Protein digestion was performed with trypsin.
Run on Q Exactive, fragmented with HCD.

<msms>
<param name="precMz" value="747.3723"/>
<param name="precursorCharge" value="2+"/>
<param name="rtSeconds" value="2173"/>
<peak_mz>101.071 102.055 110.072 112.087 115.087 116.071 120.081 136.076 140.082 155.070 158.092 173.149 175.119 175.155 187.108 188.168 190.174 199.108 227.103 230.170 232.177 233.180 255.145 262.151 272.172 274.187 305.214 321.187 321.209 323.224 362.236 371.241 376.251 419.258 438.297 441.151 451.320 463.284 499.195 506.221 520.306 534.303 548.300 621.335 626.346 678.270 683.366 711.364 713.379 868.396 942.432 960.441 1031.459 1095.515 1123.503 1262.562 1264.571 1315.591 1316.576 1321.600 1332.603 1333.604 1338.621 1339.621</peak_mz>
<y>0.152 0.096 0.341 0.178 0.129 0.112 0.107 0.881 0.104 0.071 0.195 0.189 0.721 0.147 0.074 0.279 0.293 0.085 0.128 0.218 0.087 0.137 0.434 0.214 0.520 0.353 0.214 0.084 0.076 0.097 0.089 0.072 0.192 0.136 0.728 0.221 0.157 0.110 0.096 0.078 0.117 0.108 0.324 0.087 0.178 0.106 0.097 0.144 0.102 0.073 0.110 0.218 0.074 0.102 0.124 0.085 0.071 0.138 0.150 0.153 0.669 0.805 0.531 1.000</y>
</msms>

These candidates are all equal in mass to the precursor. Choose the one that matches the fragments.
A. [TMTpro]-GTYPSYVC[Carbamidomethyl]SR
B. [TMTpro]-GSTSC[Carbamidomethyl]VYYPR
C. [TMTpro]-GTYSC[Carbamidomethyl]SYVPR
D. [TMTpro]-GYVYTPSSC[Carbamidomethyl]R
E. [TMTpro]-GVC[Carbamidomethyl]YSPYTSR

Select C ([TMTpro]-GTYSC[Carbamidomethyl]SYVPR). How many b and y ions match? 7 for A, 3 for B, 13 for C, 2 for D and 4 for E.

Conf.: 99%
Peaks accounted for: 175.119 y1+ +R, 272.172 y2+ +P, 371.241 y3+ +V, 534.303 y4+ +Y, 621.335 y5+ +S, 868.396 y7+ +SC[Carbamidomethyl], 1031.459 y8+ +Y, 362.236 b1+ +[TMTpro]-G, 463.284 b2+ +T, 626.346 b3+ +Y, 713.379 b4+ +S, 960.441 b6+ +C[Carbamidomethyl]S, 1123.503 b7+ +Y, 158.092 y1-NH3+, 255.145 y2-NH3+, 942.432 b6-H2O+, 1095.515 a7+, 112.087 immonium R-NH3, 136.076 immonium Y, 305.214 whole tag